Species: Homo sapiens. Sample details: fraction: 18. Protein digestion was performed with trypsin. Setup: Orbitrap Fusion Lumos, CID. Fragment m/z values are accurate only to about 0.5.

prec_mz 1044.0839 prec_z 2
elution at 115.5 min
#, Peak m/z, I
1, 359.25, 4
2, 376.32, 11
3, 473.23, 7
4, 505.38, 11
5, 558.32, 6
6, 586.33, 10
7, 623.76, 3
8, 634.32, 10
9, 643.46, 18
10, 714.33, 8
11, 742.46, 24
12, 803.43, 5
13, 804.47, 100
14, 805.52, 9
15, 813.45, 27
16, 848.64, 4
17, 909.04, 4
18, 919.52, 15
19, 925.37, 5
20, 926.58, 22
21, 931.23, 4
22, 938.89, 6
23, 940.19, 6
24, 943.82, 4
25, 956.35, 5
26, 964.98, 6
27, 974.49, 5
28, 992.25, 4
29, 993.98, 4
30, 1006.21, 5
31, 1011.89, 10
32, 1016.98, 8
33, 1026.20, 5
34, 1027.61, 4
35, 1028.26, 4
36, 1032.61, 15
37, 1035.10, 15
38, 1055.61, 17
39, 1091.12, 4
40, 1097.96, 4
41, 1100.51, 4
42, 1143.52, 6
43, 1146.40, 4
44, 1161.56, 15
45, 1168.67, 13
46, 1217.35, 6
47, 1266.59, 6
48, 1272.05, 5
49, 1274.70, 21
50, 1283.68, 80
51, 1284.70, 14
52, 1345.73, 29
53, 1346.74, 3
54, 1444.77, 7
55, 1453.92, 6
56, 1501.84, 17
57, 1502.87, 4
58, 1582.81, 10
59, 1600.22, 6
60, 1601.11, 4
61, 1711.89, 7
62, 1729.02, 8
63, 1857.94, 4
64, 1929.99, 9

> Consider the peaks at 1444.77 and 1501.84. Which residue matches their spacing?
Here the gap is 57.07, a match for glycine (G) with its residue mass of 57.02.

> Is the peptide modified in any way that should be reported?
Yes. What should be reported: a TMT 6/10/11-plex tag on the N-terminus and a TMT 6/10/11-plex tag on K15.

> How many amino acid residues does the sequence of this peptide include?
The peptide is 15 residues long.

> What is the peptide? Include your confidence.
[TMT6plex]-ENLGVALEIDGLEEK[TMT6plex]
Certainty: 99%

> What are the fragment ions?
376.32 [y1], 473.23 [b2], 505.38 [y2], 558.32 [a3], 586.33 [b3], 634.32 [y3], 643.46 [b4], 742.46 [b5], 804.47 [y5], 805.52 [y5 13C], 813.45 [b6], 919.52 [y6], 926.58 [b7], 1027.61 [a8], 1032.61 [y7], 1035.10 [prec-H2O++], 1055.61 [b8], 1143.52 [y8-H2O], 1161.56 [y8], 1168.67 [b9], 1266.59 [b10-NH3], 1274.70 [y9], 1283.68 [b10], 1284.70 [b10 13C], 1345.73 [y10], 1346.74 [y10 13C], 1444.77 [y11], 1453.92 [b12], 1501.84 [y12], 1502.87 [y12 13C], 1582.81 [b13], 1729.02 [y14]

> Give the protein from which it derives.
Coiled-coil domain-containing protein 167 (CCDC167, Q9P0B6), residues 7 to 21.

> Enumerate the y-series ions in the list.
y1, y2, y3, y5, y6, y7, y8, y9, y10, y11, y12 and y14.

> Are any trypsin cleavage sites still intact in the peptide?
No.